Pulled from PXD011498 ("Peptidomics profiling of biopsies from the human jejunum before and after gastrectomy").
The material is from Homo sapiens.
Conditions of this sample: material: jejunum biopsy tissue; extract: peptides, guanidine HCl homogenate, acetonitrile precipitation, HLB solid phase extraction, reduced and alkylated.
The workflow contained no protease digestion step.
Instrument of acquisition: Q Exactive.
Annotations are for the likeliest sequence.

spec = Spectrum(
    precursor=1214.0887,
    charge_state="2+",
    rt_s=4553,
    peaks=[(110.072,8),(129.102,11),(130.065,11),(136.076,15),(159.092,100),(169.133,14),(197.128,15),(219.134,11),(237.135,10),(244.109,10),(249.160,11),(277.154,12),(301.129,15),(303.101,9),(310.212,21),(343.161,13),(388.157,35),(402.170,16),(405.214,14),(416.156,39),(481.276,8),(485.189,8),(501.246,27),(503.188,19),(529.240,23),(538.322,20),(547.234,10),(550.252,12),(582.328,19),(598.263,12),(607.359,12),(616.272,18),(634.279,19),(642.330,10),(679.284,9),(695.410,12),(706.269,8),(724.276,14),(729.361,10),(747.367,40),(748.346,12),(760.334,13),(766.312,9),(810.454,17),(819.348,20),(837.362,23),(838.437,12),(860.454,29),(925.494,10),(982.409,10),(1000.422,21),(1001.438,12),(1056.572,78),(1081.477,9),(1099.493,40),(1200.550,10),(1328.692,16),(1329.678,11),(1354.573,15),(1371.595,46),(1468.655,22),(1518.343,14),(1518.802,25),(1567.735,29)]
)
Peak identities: 219.134: y2; 405.214: y3; 634.279: y6; 747.367: y7; 860.454: y8; 1056.572: y10; 1328.692: y13; 277.154: b2; 550.252: b5; 679.284: b6; 766.312: b7; 837.362: b8; 1000.422: b9; 1099.493: b10; 1200.550: b11; 1371.595: b13; 1468.655: b14; 1567.735: b15; 501.246: y5-H2O; 616.272: y6-H2O; 729.361: y7-H2O; 819.348: b8-H2O; 982.409: b9-H2O; 1081.477: b10-H2O; 1354.573: b13-NH3; 249.160: a2; 169.133: PV-CO internal; 197.128: PV internal; 244.109: GW internal; 301.129: GGW internal; 310.212: PVI internal; 343.161: IDGG internal; 416.156: DGGW internal; 538.322: PVIID internal; 136.076: immonium Y; 159.092: immonium W
Match: YLASDESAYVTGNPVIIDGGWSL
Confidence: confident, 99%
Calculated monoisotopic mass: 2426.1642 Da | Share of listed intensity explained: 68% | Backbone bonds with an ion: 15 of 22 | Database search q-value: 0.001 | Measured neutral mass: 2426.163 Da